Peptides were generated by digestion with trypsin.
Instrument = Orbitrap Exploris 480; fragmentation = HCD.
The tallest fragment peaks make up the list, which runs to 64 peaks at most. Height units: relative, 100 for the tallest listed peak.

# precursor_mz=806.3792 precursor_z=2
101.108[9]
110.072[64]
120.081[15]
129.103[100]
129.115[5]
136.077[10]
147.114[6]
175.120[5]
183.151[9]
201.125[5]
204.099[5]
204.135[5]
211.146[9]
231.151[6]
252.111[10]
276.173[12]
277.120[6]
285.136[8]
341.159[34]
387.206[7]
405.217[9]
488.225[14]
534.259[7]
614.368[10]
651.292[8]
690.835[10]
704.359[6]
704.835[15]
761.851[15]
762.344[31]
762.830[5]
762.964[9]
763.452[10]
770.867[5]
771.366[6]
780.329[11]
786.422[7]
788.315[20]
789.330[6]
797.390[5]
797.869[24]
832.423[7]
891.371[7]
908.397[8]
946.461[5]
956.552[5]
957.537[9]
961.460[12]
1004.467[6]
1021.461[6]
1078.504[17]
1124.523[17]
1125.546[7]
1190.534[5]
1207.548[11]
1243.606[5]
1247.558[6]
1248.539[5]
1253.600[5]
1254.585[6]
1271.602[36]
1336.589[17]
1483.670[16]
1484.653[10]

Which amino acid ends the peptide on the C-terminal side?
Alanine, A.

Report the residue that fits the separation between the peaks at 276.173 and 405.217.
The gap is 129.044, which matches glutamate (E), residue mass 129.043.

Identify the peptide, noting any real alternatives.
1) KFEEGLQEYFHNA | 0.99

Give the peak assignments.
204.099: y2 | 341.159: y3 | 488.225: y4 | 651.292: y5 | 780.329: y6 | 908.397: y7 | 1078.504: y9 | 1207.548: y10 | 1336.589: y11 | 1483.670: y12 | 276.173: b2 | 405.217: b3 | 534.259: b4 | 704.359: b6 | 832.423: b7 | 961.460: b8 | 1124.523: b9 | 1271.602: b10 | 704.835: b11++ | 761.851: b12++ | 891.371: y7-NH3 | 1004.467: y8-NH3 | 1190.534: y10-NH3 | 387.206: b3-H2O | 1253.600: b10-H2O | 1254.585: b10-NH3 | 101.108: a1 | 1243.606: a10 | 797.869: prec-NH3++ | 252.111: int HN | 277.120: int FE | 285.136: int FH | 110.072: Imm-H | 120.081: Imm-F | 136.077: Imm-Y

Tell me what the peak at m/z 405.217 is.
m/z 405.217 is due to b3, that is, the first 3 residues (KFE), charge 1+.

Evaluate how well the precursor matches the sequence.
The calculated m/z comes out at 806.3755, for an error of +4.5 ppm.